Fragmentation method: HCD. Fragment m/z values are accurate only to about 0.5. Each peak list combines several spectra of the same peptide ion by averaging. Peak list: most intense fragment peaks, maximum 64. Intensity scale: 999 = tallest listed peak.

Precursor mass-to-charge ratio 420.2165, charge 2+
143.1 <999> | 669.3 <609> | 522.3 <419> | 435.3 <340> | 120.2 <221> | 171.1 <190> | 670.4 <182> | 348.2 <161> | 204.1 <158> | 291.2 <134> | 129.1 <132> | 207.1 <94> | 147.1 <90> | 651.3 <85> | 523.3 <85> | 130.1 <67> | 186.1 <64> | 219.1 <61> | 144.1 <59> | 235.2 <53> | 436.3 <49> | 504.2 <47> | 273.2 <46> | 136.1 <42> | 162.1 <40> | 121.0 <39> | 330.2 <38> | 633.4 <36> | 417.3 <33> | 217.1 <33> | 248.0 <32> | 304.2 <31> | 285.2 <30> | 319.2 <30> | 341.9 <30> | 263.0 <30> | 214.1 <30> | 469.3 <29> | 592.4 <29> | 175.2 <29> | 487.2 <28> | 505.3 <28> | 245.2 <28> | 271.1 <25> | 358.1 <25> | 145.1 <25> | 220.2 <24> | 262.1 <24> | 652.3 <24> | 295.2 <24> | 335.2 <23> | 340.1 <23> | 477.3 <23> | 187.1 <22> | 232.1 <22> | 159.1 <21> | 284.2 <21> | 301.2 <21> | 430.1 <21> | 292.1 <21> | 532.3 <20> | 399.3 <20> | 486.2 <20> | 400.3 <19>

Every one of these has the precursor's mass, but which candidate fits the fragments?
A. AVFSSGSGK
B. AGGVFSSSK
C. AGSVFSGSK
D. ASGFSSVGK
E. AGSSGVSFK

AVFSSGSGK, listed as A. b and y ions with a match: 10 for A, 4 for B, 4 for C, 4 for D and 2 for E.

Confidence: 99%
Peak labels: Imm-F 120.2, y1-H2O 129.1, a2 143.1, y1 147.1, b2 171.1, y2-H2O 186.1, y2 204.1, y3-H2O 273.2, y3 291.2, y4-H2O 330.2, y4 348.2, y5-H2O 417.3, y5 435.3, y5+i 436.3, y6-H2O 504.2, y6 522.3, y6+i 523.3, y7-H2O 651.3, y7 669.3, y7+i 670.4